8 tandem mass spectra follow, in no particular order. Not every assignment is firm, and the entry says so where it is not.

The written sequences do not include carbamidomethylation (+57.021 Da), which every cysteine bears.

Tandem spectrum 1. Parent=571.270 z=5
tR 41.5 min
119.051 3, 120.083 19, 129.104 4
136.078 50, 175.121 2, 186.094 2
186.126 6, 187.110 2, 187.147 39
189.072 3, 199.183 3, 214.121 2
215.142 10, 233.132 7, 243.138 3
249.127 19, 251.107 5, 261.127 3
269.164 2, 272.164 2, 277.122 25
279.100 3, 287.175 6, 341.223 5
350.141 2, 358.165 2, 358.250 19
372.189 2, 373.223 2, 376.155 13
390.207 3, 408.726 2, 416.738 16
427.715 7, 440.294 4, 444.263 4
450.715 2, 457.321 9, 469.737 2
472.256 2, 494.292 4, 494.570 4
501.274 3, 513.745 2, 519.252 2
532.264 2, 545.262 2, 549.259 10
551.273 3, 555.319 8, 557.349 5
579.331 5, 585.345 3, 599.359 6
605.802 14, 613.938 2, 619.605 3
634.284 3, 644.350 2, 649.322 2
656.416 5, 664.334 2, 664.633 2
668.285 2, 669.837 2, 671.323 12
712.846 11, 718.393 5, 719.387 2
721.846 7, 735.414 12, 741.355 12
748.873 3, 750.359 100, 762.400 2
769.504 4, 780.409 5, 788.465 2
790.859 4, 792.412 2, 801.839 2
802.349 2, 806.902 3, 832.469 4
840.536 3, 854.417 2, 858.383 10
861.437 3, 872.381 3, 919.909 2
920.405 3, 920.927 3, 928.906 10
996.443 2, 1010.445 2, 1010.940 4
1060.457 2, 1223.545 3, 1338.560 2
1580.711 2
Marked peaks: 175.121 is y1 +R, 494.292 is y3 +YR, 854.417 is y7, 427.715 is y7++, 513.745 is y9++ +GD, 549.259 is y10++ +A, 605.802 is y11++ +I, 671.323 is y12++ +M, 721.846 is y13++ +T, 750.359 is y14++ +G, 806.902 is y15++ +L, 712.846 is y13-H2O++, 741.355 is y14-H2O++, 1223.545 is b10-NH3, 272.164 is TLG internal, 551.273 is MYQK internal, 120.083 is imm(F), 136.078 is imm(Y)
Assignment: [Gln->pyro-Glu]-QMFAQMYQKTLGTMIAGDTSGDYRR
Probability: 90%
Other candidates: -

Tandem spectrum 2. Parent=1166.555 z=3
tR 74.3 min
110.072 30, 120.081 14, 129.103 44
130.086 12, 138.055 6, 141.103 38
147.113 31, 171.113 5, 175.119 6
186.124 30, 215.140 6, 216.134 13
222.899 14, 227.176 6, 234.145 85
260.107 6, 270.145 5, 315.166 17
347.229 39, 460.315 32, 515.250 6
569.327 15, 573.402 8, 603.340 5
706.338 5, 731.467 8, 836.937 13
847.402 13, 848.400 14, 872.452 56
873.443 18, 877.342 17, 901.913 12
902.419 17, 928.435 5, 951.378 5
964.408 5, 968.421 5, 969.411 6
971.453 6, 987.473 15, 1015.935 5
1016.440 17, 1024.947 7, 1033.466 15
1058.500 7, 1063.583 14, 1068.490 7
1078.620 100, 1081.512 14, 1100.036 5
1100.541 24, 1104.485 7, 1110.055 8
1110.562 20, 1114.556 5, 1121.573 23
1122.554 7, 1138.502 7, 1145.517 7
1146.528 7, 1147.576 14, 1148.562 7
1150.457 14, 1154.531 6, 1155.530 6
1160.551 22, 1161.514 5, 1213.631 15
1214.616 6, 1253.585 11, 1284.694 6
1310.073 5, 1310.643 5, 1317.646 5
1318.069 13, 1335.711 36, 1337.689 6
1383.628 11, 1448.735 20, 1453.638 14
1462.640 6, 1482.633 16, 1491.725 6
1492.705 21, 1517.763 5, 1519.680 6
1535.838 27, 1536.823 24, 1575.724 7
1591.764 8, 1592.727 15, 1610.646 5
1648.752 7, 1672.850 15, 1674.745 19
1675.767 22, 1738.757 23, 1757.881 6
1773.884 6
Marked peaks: 147.113 is y1 +K, 234.145 is y2 +S, 347.229 is y3 +I, 460.315 is y4 +L, 573.402 is y5 +L, 731.467 is y7 +GT, 1063.583 is y11, 1335.711 is y15, 1535.838 is y17 +SL, 1672.850 is y18 +H, 836.937 is y18++, 1773.884 is y19 +T, 1310.643 is y26++, 1491.725 is y29++ +SCD, 171.113 is b1 +[Acetyl]-K, 1519.680 is b29++, 129.103 is y1-H2O, 130.086 is y1-NH3, 216.134 is y2-H2O, 1016.440 is b17-H2O++, 1310.073 is b25-NH3++, 1160.551 is p-H2O+++, 315.166 is SLGG internal, 110.072 is imm(H), 120.081 is imm(F)
Assignment: [Acetyl]-KESESCDCLQGFQLTHSLGGGTGSGMGTLLISK
Probability: 90%
Other candidates: -

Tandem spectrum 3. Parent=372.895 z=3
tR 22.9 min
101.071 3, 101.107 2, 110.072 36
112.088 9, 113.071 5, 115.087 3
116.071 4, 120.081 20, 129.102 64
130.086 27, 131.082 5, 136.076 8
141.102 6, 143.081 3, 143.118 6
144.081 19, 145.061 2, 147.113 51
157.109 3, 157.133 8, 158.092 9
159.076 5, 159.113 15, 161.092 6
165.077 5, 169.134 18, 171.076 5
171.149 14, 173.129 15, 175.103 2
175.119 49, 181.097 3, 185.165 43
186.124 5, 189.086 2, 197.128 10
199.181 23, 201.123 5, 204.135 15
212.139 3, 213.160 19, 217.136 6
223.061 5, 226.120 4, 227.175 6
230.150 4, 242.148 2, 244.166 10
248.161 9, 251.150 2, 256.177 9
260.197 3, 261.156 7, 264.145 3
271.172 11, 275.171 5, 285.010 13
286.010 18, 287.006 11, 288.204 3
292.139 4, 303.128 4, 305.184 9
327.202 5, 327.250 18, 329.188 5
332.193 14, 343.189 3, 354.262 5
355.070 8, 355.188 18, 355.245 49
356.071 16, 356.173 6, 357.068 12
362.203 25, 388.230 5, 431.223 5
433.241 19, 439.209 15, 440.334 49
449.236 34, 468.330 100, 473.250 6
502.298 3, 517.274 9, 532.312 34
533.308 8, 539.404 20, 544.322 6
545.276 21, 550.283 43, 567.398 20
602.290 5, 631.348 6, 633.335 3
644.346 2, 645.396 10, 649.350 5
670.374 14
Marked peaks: 147.113 is y1 +K, 248.161 is y2 +T, 305.184 is y3 +G, 362.203 is y4 +G, 449.236 is y5 +S, 550.283 is y6 +T, 649.350 is y7 +V, 256.177 is b2 +RV, 355.245 is b3 +V, 468.330 is b4 +L, 567.398 is b5 +V, 129.102 is y1-H2O, 130.086 is y1-NH3, 230.150 is y2-H2O, 116.071 is y2-NH3++, 431.223 is y5-H2O, 120.081 is b2-NH3++, 327.250 is a3, 440.334 is a4, 539.404 is a5, 303.128 is TSGG internal, 101.107 is imm(K), 112.088 is imm(R-NH3)
Assignment: RVVLVTSGGTK
Probability: 99%
Other candidates: -

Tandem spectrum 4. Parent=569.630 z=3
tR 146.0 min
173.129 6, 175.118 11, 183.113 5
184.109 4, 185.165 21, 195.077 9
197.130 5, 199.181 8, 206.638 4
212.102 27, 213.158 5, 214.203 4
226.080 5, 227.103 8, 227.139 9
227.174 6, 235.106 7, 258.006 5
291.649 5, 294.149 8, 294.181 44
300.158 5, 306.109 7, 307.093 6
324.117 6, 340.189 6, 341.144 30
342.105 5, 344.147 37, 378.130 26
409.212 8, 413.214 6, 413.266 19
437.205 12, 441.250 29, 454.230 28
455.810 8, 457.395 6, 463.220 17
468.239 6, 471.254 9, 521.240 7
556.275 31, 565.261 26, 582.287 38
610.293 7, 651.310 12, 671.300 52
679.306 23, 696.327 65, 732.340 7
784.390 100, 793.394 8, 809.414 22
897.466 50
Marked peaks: 294.181 is y2 +FK, 441.250 is y3 +F, 556.275 is y4 +D, 671.300 is y5 +D, 784.390 is y6 +L, 897.466 is y7 +L, 212.102 is b2 +NP, 341.144 is b3 +E, 454.230 is b4 +L, 582.287 is b5 +Q, 696.327 is b6 +N, 809.414 is b7 +L, 195.077 is b2-NH3, 324.117 is b3-NH3, 437.205 is b4-NH3, 565.261 is b5-NH3, 679.306 is b6-NH3, 184.109 is a2, 199.181 is LL-CO internal, 227.103 is PE internal, 227.174 is LL internal, 344.147 is LDD internal, 378.130 is DDF internal
Assignment: NPELQNLLLDDFFK picked at isotope +1
Probability: 90%
Other candidates: -

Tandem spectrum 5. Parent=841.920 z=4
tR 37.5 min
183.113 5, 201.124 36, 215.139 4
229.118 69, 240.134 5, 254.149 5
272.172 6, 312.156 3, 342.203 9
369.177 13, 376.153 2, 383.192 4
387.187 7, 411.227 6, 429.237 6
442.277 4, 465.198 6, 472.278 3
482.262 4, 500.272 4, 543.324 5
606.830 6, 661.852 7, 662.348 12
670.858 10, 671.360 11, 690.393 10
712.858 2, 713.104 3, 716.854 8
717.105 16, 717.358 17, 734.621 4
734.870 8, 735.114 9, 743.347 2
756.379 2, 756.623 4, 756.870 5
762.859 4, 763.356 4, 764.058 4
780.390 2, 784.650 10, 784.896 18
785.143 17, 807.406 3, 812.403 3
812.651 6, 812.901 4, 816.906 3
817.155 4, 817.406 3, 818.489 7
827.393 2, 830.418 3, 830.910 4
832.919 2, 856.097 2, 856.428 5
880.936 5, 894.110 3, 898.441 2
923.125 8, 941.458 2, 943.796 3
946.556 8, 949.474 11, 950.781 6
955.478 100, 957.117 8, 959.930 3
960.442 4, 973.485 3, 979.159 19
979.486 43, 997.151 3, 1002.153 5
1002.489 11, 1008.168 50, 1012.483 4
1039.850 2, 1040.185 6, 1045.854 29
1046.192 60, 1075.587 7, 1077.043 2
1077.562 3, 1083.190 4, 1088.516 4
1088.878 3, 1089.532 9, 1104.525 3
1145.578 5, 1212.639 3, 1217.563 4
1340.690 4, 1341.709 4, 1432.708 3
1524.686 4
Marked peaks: 272.172 is y2 +PR, 442.277 is y4 +GL, 543.324 is y5 +T, 690.393 is y6 +F, 818.489 is y7 +K, 946.556 is y8 +Q, 1075.587 is y9 +E, 1212.639 is y10 +H, 606.830 is y10++, 1340.690 is y11 +Q, 670.858 is y11++, 830.418 is y14++ +GFD, 880.936 is y15++ +T, 949.474 is y16++ +H, 1077.043 is y18++ +RV, 1145.578 is y19++ +H, 764.058 is y19+++, 856.097 is y21+++ +FE, 894.110 is y22+++ +N, 923.125 is y23+++ +S, 1432.708 is y24++ +P, 955.478 is y24+++, 979.159 is y25+++ +A, 1008.168 is y26+++ +S, 1045.854 is y27+++ +I, 1088.878 is y28+++ +E, 816.906 is y28++++, 229.118 is b2 +VE, 342.203 is b3 +I, 429.237 is b4 +S, 500.272 is b5 +A, 1012.483 is b18++, 661.852 is y11-H2O++, 662.348 is y11-NH3++, 411.227 is b4-H2O, 482.262 is b5-H2O, 780.390 is b8-H2O, 201.124 is a2, 472.278 is a5, 671.360 is y11++ 13C, 817.155 is y28++++ 13C, 817.406 is y28++++ 13C2, 856.428 is y21+++ 13C, 979.486 is y25+++ 13C, 1046.192 is y27+++ 13C
Assignment: VEISAPSNFEHRVHTGFDQHEQKFTGLPR picked at isotope +1
Probability: 90%
Other candidates: -

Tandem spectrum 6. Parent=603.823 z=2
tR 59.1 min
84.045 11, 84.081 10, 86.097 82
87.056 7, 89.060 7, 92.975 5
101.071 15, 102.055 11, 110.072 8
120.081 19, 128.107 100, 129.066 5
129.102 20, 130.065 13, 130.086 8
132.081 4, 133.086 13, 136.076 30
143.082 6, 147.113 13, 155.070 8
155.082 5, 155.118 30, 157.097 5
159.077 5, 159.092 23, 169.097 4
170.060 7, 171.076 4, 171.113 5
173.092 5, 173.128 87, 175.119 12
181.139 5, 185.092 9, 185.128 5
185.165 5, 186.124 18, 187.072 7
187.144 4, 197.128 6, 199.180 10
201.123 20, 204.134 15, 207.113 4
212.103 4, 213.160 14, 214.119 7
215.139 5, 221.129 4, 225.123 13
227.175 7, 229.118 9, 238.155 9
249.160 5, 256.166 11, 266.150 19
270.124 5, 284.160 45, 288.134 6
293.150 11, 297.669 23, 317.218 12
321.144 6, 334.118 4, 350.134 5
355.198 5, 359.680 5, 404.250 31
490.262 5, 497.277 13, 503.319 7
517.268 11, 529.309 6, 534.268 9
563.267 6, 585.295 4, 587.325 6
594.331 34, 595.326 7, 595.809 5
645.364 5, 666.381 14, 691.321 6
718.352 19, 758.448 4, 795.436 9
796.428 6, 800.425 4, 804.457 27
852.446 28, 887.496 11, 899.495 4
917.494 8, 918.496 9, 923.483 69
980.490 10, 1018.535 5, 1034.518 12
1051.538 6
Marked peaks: 147.113 is y1 +K, 204.134 is y2 +G, 317.218 is y3 +L, 404.250 is y4 +S, 503.319 is y5 +V, 666.381 is y6 +Y, 852.446 is y8 +GE, 923.483 is y9 +A, 1051.538 is y10 +Q, 284.160 is b2 +[Acetyl]-LQ, 355.198 is b3 +A, 129.102 is y1-H2O, 130.086 is y1-NH3, 186.124 is y2-H2O, 1034.518 is y10-NH3, 517.268 is y10-H2O++, 266.150 is b2-H2O, 128.107 is a1, 256.166 is a2, 350.134 is GEY internal, 84.045 is imm(E-H2O), 84.081 is imm(K-NH3), 86.097 is imm(L/I), 101.071 is imm(Q), 102.055 is imm(E), 136.076 is imm(Y)
Assignment: [Acetyl]-LQAGEYVSLGK
Probability: 99%
Other candidates: -

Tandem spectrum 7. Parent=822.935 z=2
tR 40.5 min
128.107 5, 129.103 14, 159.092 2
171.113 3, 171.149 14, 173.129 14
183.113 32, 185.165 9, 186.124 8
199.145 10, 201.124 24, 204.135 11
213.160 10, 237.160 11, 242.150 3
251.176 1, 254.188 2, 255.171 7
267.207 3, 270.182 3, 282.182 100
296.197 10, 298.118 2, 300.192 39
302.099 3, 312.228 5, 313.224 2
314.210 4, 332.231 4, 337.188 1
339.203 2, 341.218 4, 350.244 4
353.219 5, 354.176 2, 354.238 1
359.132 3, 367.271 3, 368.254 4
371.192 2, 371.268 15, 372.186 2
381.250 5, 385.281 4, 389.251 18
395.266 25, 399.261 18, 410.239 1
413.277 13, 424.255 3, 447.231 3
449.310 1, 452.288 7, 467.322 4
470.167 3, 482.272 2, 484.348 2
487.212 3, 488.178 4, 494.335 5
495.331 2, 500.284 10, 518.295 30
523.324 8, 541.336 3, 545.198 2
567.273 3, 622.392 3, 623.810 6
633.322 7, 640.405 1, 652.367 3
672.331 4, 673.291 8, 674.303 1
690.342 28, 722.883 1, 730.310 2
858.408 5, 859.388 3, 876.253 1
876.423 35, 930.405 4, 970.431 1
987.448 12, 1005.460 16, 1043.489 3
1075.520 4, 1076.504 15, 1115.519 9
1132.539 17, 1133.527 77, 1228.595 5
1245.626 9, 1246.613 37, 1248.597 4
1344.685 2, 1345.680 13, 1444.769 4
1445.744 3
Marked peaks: 204.135 is y2 +GK, 332.231 is y3 +K, 389.251 is y4 +G, 518.295 is y5 +E, 633.322 is y6 +D, 690.342 is y7 +G, 876.423 is y8 +W, 1005.460 is y9 +Q[Deamidated], 1076.504 is y10 +A, 1133.527 is y11 +G, 1246.613 is y12 +L, 623.810 is y12++, 1345.680 is y13 +V, 722.883 is y14++ +V, 201.124 is b2 +VT, 300.192 is b3 +V, 399.261 is b4 +V, 640.405 is b7 +LGA, 129.103 is y1-H2O, 186.124 is y2-H2O, 500.284 is y5-H2O, 672.331 is y7-H2O, 858.408 is y8-H2O, 987.448 is y9-H2O, 1115.519 is y11-H2O, 1228.595 is y12-H2O, 183.113 is b2-H2O, 282.182 is b3-H2O, 381.250 is b4-H2O, 494.335 is b5-H2O, 622.392 is b7-H2O, 173.129 is a2, 371.268 is a4, 171.113 is LG internal, 171.149 is VV-CO internal, 185.165 is VL-CO internal, 199.145 is VV internal, 213.160 is VL internal, 242.150 is LGA internal, 270.182 is VLG internal, 302.099 is GDE internal, 312.228 is VVL internal, 341.218 is VLGA internal, 371.192 is LGAQ[Deamidated] internal, 372.186 is EGKG internal, 413.277 is TVVL internal, 488.178 is Q[Deamidated]WGD internal, 159.092 is imm(W)
Assignment: VTVVLGAQ[Deamidated]WGDEGKGK
Probability: 99%
Other candidates: -

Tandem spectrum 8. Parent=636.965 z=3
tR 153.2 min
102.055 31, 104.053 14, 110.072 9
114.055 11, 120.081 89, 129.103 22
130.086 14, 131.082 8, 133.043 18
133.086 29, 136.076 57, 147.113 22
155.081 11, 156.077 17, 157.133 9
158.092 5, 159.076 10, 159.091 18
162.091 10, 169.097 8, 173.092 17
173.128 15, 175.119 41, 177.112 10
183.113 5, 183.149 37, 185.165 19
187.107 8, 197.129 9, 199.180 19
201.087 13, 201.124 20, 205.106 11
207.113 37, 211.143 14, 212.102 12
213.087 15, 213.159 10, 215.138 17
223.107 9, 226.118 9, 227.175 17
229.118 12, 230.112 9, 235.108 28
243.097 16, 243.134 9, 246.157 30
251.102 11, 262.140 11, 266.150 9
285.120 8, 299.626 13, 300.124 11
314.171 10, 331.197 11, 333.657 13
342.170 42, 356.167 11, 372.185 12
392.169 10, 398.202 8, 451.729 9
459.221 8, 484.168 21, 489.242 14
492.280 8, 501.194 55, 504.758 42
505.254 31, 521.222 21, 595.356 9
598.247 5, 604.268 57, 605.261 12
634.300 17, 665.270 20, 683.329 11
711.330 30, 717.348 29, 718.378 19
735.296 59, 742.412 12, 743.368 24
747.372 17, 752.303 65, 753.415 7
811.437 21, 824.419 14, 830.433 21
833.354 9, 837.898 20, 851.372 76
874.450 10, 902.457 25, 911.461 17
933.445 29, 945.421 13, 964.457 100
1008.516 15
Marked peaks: 147.113 is y1 +K, 262.140 is y2 +D, 665.270 is y5 +CGW, 752.303 is y6 +S, 851.372 is y7 +V, 964.457 is y8 +I, 837.898 is y15++, 235.108 is b2 +FS, 735.296 is b7, 129.103 is y1-H2O, 130.086 is y1-NH3, 833.354 is y7-H2O, 207.113 is a2, 501.194 is PNSSN[Deamidated] internal, 598.247 is PNSSN[Deamidated]P internal, 120.081 is imm(F), 133.043 is imm(C(cam)), 159.091 is imm(W)
Assignment: FSPNSSN[Deamidated]PIIVSCGWDK
Probability: 60%
Other candidates: FSPN[Deamidated]SSNPIIVSCGWDK 35%
Positional isomers that this scan does not fully resolve.

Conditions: Organism of origin: Homo sapiens. The digestion used trypsin. The data were collected using HCD fragmentation.